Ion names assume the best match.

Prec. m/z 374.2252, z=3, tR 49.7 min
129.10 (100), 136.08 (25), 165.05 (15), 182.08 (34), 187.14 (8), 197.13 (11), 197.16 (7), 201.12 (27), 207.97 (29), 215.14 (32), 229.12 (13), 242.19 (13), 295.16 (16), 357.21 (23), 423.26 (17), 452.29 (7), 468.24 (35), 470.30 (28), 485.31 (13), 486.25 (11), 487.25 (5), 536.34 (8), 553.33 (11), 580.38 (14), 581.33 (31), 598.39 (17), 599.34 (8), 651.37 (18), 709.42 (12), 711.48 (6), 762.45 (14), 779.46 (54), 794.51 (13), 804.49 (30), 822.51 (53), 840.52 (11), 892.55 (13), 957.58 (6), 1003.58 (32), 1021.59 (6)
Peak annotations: y(1) +Y (182.08) | y(2) +L (295.16) | y(3) +K (423.26) | y(4) +I (536.34) | y(5) +D (651.37) | y(6) +K (779.46) | y(7) +I (892.55) | y(8) +E (1021.59) | b(2) +VE (229.12) | b(4) +IK (470.30) | y(8)-H2O (1003.58) | b(4)-H2O (452.29) | a(2) (201.12) | int. IKD (357.21) | int. KDIK (485.31) | int. EIKD (486.25) | imm. Y (136.08)
Sequences that fit:
#1 VEIKDIKLY	0.99
Mods: none
Chemical formula: C53H89N11O15
Theoretical neutral mass: 1119.6540 Da
Mass error: -0.2 ppm
Intensity explained: 42%
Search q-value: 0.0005
From protein: Intermembrane lipid transfer protein VPS13D (VPS13D, Q5THJ4)
Taxon: Homo sapiens
Measured neutral mass: 1119.654 Da

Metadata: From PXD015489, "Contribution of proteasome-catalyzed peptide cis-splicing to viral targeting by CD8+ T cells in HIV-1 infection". The sample originates from Homo sapiens. Sample conditions: strain: C8166; material: T cell line cells; treatment: uninfected; extract: HLA class I-bound peptides (W6/32 immunoprecipitation). No protease was added before measurement. Instrument = Orbitrap Fusion Lumos.